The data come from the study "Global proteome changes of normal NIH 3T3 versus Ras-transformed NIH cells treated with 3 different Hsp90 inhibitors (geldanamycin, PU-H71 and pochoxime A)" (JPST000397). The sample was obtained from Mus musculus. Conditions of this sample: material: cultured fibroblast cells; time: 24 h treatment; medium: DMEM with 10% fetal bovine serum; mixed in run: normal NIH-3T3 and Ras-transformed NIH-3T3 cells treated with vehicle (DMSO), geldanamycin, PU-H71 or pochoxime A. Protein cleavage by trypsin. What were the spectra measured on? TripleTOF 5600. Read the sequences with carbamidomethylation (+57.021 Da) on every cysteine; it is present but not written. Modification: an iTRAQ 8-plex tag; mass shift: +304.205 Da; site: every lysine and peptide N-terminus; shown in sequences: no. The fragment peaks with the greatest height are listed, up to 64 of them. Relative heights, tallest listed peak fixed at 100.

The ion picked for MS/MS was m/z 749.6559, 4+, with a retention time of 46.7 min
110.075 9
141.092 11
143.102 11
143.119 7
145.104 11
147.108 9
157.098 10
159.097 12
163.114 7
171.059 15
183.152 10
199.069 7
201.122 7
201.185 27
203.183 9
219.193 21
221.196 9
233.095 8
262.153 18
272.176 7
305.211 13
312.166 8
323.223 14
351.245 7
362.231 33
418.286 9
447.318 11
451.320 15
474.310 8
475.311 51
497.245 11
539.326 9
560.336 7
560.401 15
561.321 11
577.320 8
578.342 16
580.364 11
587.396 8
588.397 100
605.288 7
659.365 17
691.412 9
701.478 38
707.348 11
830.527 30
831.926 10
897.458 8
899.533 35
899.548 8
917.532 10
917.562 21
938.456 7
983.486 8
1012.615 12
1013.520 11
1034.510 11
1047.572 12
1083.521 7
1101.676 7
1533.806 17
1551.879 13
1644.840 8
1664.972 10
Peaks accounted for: y1+ 451.320, y2+ 580.364, y6+ 1047.572, y8++ 659.365, y10+ 1533.806, y11++ 831.926, y12++ 897.458, y14++ 983.486, b1+ 362.231, b2+ 475.311, b3+ 588.397, b4+ 701.478, b5+ 830.527, b6+ 917.562, b8+ 1101.676, y11-H2O+ 1644.840, b6-H2O+ 899.548, b7-H2O+ 1012.615, a2+ 447.318, a3+ 560.401, internal SL 201.122, internal TM 233.095, internal NRPE 497.245, intact tag 305.211
Interpretation: GLLIESLATMETDNRPELQEK [99%]
Modified residues: only the fixed ones | Error: -7.1 ppm | Bond coverage: 15 of 20 | From protein: Proteasome adapter and scaffold protein ECM29 (Ecpas, Q6PDI5) | Taxon: Mus musculus | Neutral mass: 2994.594 Da | Order taken from the database: T12-D13, N14-R15, P16-Q19